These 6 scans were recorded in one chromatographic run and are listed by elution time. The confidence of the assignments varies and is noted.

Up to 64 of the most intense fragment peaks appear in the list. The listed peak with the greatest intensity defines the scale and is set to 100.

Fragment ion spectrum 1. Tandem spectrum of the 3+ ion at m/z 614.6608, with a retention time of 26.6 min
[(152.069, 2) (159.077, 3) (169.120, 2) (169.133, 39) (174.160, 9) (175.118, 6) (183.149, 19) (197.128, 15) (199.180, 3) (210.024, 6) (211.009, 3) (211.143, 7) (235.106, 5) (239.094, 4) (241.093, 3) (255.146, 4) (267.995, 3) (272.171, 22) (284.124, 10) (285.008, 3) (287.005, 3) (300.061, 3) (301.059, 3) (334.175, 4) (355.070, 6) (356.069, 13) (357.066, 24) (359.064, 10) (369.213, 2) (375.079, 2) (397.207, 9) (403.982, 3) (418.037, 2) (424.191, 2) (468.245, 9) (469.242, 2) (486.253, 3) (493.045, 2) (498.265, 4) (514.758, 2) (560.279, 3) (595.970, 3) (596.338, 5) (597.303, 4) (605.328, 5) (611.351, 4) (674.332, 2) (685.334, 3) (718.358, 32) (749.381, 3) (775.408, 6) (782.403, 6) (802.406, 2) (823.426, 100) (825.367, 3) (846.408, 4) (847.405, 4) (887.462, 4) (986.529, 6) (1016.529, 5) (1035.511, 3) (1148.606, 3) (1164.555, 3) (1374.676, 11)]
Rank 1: none found

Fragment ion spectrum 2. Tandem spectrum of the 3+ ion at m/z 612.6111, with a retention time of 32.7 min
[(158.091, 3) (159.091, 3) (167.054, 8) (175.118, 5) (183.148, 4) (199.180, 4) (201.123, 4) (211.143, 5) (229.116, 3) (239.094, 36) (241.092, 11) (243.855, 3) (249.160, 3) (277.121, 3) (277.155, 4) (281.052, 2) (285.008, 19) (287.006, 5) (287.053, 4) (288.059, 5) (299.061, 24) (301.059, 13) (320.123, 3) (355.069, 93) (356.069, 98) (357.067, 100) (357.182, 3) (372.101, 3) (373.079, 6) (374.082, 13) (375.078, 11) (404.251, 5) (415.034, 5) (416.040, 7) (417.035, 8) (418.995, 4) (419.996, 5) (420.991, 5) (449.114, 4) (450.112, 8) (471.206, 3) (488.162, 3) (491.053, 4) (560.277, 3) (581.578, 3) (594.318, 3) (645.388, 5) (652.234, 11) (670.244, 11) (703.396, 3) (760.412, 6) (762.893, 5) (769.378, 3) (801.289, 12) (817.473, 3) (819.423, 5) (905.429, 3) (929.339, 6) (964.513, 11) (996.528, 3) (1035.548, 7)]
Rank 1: HGDN(deam)GSTMAGFDIQSIGK, probability 75%; else other, probability 25%
Assigned peaks: 404.251 = y4, 645.388 = y6, 652.234 = b7-H2O, 670.244 = b7, 760.412 = y7, 801.289 = b8, 929.339 = b10, 964.513 = y9, 1035.548 = y10

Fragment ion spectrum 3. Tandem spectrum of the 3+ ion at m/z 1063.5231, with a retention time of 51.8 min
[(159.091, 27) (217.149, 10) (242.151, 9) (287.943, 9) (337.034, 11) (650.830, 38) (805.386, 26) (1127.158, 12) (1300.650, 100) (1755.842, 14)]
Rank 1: no peptide assigned

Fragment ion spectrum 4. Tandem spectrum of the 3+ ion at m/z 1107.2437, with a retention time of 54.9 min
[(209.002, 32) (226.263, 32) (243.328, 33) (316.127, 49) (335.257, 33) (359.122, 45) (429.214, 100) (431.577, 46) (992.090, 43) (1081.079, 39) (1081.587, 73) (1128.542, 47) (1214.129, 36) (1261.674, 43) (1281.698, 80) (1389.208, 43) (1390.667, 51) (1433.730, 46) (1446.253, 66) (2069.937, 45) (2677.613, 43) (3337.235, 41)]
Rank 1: WELLQQM(ox)NVGTRPINLEPIFQ(deam)GYIDSLK, probability 35%; else WELLQQM(ox)NVGTRPINLEPIFQGYIDSLK isolated at M+1, probability 10%; else WELLQQM(ox)NVGTRPIN(deam)LEPIFQGYIDSLK, probability 5%; else other, probability 50%
Assigned peaks, taking the likeliest candidate: 316.127 = b2, 429.214 = b3, 1081.587 = y19 2+, 1261.674 = y22 2+, 1281.698 = y11, 1446.253 = y25 2+

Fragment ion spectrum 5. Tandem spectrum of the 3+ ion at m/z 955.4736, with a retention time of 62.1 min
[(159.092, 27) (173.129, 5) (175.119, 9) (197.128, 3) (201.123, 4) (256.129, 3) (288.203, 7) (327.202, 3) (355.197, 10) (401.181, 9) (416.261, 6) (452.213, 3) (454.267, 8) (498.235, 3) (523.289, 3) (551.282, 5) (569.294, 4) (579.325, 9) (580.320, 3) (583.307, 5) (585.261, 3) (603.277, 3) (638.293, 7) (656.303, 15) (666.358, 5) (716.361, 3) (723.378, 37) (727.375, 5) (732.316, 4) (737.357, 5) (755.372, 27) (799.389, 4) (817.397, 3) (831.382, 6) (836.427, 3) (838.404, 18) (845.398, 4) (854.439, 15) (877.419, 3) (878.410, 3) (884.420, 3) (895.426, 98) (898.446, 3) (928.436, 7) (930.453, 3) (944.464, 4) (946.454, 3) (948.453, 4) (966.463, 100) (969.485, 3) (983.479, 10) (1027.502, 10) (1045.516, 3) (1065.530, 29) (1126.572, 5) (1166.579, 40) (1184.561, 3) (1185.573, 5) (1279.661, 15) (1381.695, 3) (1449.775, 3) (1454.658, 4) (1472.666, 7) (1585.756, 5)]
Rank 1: unknown

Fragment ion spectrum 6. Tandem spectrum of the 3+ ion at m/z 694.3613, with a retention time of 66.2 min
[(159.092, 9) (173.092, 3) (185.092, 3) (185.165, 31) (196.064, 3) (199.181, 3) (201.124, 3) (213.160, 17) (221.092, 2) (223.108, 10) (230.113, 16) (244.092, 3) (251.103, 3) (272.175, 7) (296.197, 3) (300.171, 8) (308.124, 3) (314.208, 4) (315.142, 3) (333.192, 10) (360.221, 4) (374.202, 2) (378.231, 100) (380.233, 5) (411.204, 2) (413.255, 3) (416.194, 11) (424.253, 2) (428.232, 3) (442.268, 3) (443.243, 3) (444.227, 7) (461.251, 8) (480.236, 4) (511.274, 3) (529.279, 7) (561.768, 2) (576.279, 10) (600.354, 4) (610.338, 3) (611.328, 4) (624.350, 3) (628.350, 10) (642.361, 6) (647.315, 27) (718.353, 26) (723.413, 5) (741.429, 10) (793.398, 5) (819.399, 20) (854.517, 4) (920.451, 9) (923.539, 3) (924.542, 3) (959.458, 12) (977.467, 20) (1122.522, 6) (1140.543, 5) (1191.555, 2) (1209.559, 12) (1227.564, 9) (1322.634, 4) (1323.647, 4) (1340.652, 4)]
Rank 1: LVQNYRLSNADGHYISTK isolated at M+2, probability 50%; else other, probability 50%
Assigned peaks: 159.092 = y3-H2O 2+, 185.165 = a2, 213.160 = b2, 611.328 = y5, 920.451 = y8

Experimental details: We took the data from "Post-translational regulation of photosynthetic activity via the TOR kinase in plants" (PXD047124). Taxonomy: Nicotiana benthamiana. The study asks how TOR kinase regulates the chloroplast ppGpp synthase RSH3. Proteomic runs in Nicotiana benthamiana leaves test proximity labelling of proteins by TurboID-LST8 against a TurboID-YFP control (with or without co-expressed RSH3-GFP, 30 min or 2 h biotin). They also map phosphosites on immunoprecipitated RSH3 N-terminal region-GFP after TOR inhibition with AZD-8055 or a mock control. The sample: material: leaf; treatment: biotin labelling; time: 30 min; extract: streptavidin enrichment of biotinylated proteins. Digestion: trypsin. Measured on Q Exactive (HCD).